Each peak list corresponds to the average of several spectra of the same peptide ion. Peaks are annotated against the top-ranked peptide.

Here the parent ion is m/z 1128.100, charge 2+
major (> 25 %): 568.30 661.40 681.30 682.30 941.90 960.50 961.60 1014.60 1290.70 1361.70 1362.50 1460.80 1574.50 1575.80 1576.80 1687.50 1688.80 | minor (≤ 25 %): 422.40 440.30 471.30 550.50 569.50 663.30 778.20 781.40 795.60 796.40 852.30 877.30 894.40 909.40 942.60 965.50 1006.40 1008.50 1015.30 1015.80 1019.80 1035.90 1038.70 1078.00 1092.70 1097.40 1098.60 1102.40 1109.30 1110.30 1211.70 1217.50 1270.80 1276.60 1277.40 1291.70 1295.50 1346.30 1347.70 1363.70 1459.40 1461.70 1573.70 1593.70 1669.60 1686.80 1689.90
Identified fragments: 471.30 is y5+, 568.30 is y6+ +P, 681.30 is y7+ +L, 796.40 is y8+ +D, 909.40 is y9+ +L, 1038.70 is y10+ +E, 1290.70 is y12+ +HD, 1361.70 is y13+ +A, 1460.80 is y14+ +V, 1573.70 is y15+ +L, 1686.80 is y16+ +I, 1014.60 is y19++ +PDE, 440.30 is b4+, 795.60 is b7+ +EIL, 894.40 is b8+ +V, 965.50 is b9+ +A, 1102.40 is b10+ +H, 1217.50 is b11+ +D, 1574.50 is b14+ +ELD, 663.30 is y7-H2O+, 422.40 is b4-H2O+, 877.30 is b8-NH3+, 1291.70 is y12+ isotope, 1362.50 is y13+ isotope, 1461.70 is y14+ isotope
Interpretation: INPDEILVAHDELDLPPGVAK
Reliability: 99%
Alternative assignments: n/a
PTMs: none
Elemental formula: C101H163N25O33
Theoretical neutral mass: 2254.1845 Da
Intensity explained: 45%
Backbone bonds with an ion: 14 of 20

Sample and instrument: This sample is of Escherichia coli origin. Fragmented by CID. Low-resolution MS/MS; allow 0.5 m/z on fragment masses.